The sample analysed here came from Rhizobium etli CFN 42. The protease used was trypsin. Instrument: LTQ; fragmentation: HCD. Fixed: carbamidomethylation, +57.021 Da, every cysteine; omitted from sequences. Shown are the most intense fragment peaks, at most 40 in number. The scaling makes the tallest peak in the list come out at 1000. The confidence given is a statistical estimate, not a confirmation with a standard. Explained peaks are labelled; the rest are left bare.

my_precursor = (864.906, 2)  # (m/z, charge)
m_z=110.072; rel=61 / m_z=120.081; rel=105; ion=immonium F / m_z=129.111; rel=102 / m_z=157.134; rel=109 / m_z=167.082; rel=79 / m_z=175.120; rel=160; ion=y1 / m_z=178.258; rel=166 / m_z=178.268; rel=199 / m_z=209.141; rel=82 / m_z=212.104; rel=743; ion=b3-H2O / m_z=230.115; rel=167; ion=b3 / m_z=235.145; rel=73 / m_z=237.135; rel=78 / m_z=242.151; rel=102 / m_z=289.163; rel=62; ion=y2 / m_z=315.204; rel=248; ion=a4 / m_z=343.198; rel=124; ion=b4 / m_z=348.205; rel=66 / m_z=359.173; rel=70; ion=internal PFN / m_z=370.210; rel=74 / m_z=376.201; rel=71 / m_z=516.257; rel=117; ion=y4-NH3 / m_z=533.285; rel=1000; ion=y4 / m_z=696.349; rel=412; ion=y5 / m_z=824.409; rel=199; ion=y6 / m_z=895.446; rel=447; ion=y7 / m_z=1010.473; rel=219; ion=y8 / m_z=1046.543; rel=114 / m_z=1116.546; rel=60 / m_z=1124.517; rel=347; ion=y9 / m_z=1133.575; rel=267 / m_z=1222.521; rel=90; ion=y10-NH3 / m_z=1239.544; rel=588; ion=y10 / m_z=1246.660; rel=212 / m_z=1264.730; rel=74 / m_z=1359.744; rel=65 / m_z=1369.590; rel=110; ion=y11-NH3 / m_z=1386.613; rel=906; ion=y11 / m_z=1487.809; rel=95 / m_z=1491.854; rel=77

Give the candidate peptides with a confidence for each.
ASAIFDNDAQYPFNR, 99%

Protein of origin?
Agmatinase protein (speB1, Q2K9W6), residues 93 to 107.

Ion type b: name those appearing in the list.
b3 and b4.

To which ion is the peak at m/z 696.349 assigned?
m/z 696.349 = y5; the last 5 residues (YPFNR), charge 1+.

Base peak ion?
The identity of the m/z 533.285 peak is y4: the last 4 residues (PFNR), charge 1+.